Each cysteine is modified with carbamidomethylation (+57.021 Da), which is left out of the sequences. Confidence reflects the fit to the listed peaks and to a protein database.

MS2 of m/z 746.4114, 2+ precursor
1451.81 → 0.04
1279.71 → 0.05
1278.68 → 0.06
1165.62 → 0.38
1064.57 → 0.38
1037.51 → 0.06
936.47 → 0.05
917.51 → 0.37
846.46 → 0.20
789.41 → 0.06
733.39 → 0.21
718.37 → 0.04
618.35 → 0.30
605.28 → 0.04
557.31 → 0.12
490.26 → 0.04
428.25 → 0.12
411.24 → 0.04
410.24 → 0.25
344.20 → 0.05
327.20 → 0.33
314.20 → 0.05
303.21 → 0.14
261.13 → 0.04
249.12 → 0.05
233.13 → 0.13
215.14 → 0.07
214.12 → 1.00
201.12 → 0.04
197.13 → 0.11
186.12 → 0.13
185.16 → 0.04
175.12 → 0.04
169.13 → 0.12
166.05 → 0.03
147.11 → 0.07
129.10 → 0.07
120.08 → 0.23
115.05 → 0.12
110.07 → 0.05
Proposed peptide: [+43.0058]-AVLTFALDSVERK
Probability correct: 99%
PTMs: carbamylation on the N-terminus; Formula: C66H110N18O21; Calculated mass: 1490.8093 Da; Explained intensity: 83%; Cleavages seen: 10 of 12; From protein: Exosome complex component RRP46 (EXOSC5, Q9NQT4); Species: Homo sapiens; Neutral mass: 1490.808 Da
Matched peaks: 147.11 (y1), 303.21 (y2), 618.35 (y5), 733.39 (y6), 846.46 (y7), 917.51 (y8), 1064.57 (y9), 1165.62 (y10), 1278.68 (y11), 115.05 (b1), 214.12 (b2), 327.20 (b3), 428.25 (b4), 129.10 (y1-18), 410.24 (b4-18), 557.31 (b5-18), 186.12 (a2), 197.13 (internal LT-18), 215.14 (internal LT), 249.12 (internal TF), 120.08 (Imm-F)

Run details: This sample is of Homo sapiens origin. Recorded for this sample: material: lung tissue; clinical group: lung squamous cell carcinoma tumor; method: label-free LC-MS/MS, Q Exactive, basic reversed-phase fractionation; fraction: bRPLC fraction 06. The digest was prepared with trypsin. The peptide ions were fragmented by HCD.